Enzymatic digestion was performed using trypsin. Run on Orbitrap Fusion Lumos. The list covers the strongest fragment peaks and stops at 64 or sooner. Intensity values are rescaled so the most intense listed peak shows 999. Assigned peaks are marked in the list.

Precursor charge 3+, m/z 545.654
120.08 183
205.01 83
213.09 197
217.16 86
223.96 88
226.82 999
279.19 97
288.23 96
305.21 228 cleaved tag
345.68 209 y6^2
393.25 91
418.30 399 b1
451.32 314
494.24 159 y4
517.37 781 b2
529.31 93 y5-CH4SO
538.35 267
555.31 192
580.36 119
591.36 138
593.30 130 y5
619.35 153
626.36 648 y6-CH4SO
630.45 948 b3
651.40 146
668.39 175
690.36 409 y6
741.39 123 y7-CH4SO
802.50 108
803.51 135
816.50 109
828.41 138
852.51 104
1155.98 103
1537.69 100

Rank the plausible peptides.
(+304.21)-LVLLSDPVTM(+15.99)AR
Assignment confidence: very strong

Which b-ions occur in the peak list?
b1, b2 and b3.

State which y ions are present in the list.
y4, y5 and y6.

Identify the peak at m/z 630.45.
Peak m/z 630.45 -> b3: the first 3 residues (LVL), charge 1+.